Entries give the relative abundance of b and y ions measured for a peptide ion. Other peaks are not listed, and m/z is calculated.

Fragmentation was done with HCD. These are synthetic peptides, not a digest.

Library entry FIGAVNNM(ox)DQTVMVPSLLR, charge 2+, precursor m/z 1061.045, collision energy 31
585.372|999 "y5"
318.181|180 "b3"
684.440|161 "y6"
815.481|134 "y7"
175.119|129 "y1"
1519.761|128 "y13"
389.218|124 "b4"
1633.771|100 "b15"
1633.804|100 "y14"
1015.597|93 "y9"
1258.682|86 "y11"
1405.718|70 "y12"
261.160|68 "b2"
716.373|60 "b7"
1143.655|56 "y10"
914.549|56 "y8"
288.203|52 "y2"
602.330|31 "b6"
1732.872|25 "y15"
1860.931|19 "y17"
760.384|17 "y13 2+"

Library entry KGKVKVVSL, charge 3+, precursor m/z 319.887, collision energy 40
132.102|999 "y1"
186.124|627 "b2"
413.287|355 "b4"
314.219|218 "b3"
219.134|194 "y2"
541.382|102 "b5"
640.450|48 "b6"
207.147|37 "b4 2+"
320.729|34 "b6 2+"
271.195|30 "b5 2+"
415.279|19 "y8 2+"

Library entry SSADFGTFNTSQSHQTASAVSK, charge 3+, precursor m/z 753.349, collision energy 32
234.145|999 "y2"
875.921|814 "y17 2+"
175.071|778 "b2"
361.135|767 "b4"
796.887|559 "y15 2+"
723.353|491 "y14 2+"
847.411|337 "y16 2+"
949.456|304 "y18 2+"
663.367|294 "y7"
333.213|269 "y3"
1015.517|258 "y10"
491.282|240 "y5"
666.331|236 "y13 2+"
147.113|231 "y1"
791.426|225 "y8"
928.485|224 "y9"
1006.969|199 "y19 2+"
1230.607|188 "y12"
615.807|183 "y12 2+"
404.250|166 "y4"
562.320|154 "y6"
246.108|137 "b3"
1331.655|125 "y13"
1445.698|110 "y14"
1042.488|98 "y20 2+"
1143.575|97 "y11"
508.204|87 "b5"
464.746|70 "y9 2+"

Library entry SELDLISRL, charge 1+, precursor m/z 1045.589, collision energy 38
445.193|999 "b4"
601.403|711 "y5"
217.082|482 "b2"
488.319|415 "y4"
330.166|195 "b3"
914.494|194 "b8"

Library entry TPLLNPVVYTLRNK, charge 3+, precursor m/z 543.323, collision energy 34
794.452|999 "y6"
539.319|878 "b5"
893.520|778 "y7"
147.113|740 "y1"
545.324|516 "y9 2+"
261.156|366 "y2"
199.108|327 "b2"
631.389|307 "y5"
658.888|267 "y11 2+"
602.346|253 "y10 2+"
715.430|245 "y12 2+"
447.264|234 "y7 2+"
312.192|201 "b3"
735.440|182 "b7"
1089.641|146 "y9"
530.341|142 "y4"
397.730|139 "y6 2+"
417.257|104 "y3"
316.198|95 "y5 2+"
131.081|75 "y2 2+"

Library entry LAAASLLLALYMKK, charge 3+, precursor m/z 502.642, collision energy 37
866.517|999 "y7"
753.433|993 "y6"
185.128|946 "b2"
979.601|622 "y8"
275.208|616 "y2"
569.312|584 "y4"
406.248|476 "y3"
682.396|419 "y5"
147.113|292 "y1"
256.166|228 "b3"
414.235|192 "b5"
527.319|163 "b6"
1179.717|160 "y10"
490.304|95 "y8 2+"
1092.685|92 "y9"
640.403|86 "b7"
327.203|66 "b4"
625.881|58 "y11 2+"
661.399|56 "y12 2+"
590.362|51 "y10 2+"
1250.754|50 "y11"

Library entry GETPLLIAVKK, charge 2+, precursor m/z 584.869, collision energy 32
441.313|999 "y8 2+"
881.618|968 "y8"
187.071|739 "b2"
491.837|436 "y9 2+"
671.481|407 "y6"
558.397|285 "y5"
288.119|261 "b3"
445.313|231 "y4"
784.565|230 "y7"
275.208|162 "y2"
982.666|142 "y9"
147.113|125 "y1"
374.276|64 "y3"
392.786|25 "y7 2+"
611.340|25 "b6"
498.256|18 "b5"
724.424|13 "b7"
385.172|8 "b4"
795.461|8 "b8"
556.358|7 "y10 2+"
1022.624|6 "b10"
894.529|4 "b9"
336.244|4 "y6 2+"

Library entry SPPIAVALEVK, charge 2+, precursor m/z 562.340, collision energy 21
939.587|999 "y9"
470.297|609 "y9 2+"
185.092|575 "b2"
518.824|406 "y10 2+"
729.451|144 "y7"
466.266|144 "b5"
658.413|101 "y6"
395.229|94 "b4"
282.145|71 "b3"
565.334|68 "b6"
842.535|68 "y8"
559.345|57 "y5"
246.181|48 "y2"
488.308|41 "y4"
147.113|41 "y1"
636.372|37 "b7"
878.498|30 "b9"
749.456|23 "b8"
375.224|23 "y3"

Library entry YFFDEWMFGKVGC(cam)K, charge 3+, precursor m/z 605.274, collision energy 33
795.418|999 "y7"
926.459|761 "y8"
648.350|750 "y6"
752.342|621 "y12 2+"
364.165|431 "y3"
311.139|388 "b2"
463.233|342 "y4"
678.807|312 "y11 2+"
1112.538|275 "y9"
621.294|217 "y10 2+"
556.773|209 "y9 2+"
825.876|187 "y13 2+"
147.113|150 "y1"
307.143|124 "y2"
591.328|115 "y5"
1356.608|78 "y11"
398.213|75 "y7 2+"
1241.581|64 "y10"
463.733|54 "y8 2+"
324.679|18 "y6 2+"
888.356|18 "b6"
573.234|15 "b4"
458.207|14 "b3"
702.277|12 "b5"